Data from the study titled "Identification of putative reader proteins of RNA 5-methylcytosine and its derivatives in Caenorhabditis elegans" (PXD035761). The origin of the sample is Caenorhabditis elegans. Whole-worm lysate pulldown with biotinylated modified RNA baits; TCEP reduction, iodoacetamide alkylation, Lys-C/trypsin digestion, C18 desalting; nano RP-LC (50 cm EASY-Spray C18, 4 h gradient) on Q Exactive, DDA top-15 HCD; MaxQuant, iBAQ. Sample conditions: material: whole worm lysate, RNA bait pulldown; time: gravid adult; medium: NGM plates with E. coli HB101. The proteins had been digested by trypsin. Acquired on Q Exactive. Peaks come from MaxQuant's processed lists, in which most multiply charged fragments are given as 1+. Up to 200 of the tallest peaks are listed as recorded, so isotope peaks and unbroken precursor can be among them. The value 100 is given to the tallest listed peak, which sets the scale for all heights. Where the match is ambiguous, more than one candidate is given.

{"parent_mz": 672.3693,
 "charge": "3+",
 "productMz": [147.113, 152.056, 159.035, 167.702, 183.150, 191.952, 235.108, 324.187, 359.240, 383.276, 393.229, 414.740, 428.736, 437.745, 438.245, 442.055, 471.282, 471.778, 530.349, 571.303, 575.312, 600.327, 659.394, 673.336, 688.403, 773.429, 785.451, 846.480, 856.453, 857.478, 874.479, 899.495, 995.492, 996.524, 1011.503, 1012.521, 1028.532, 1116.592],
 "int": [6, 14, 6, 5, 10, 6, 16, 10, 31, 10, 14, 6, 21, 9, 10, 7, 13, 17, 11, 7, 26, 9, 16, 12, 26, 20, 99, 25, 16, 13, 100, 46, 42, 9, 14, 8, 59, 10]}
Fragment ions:
* 359.240 = y3+ +LAR
* 575.312 = y5+ +TD
* 688.403 = y6+ +L
* 785.451 = y7+ +P
* 393.229 = y7++
* 899.495 = y8+ +N
* 1028.532 = y9+ +E
* 571.303 = y10++ +I
* 383.276 = b3+ +RII
* 530.349 = b4+ +F
* 659.394 = b5+ +E
* 773.429 = b6+ +N
* 874.479 = b7+ +T
* 437.745 = b7++
* 1116.592 = b9+ +IE
* 1011.503 = y9-NH3+
* 856.453 = b7-H2O+
* 428.736 = b7-H2O++
* 846.480 = a7+
Proposed sequence: RIIFENTIENPLTDLAR, very strong
Error: +0.7 ppm
Explained intensity: 72%
Backbone bonds with an ion: 11 of 16
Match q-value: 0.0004
Species: Caenorhabditis elegans
Precursor neutral mass: 2014.086 Da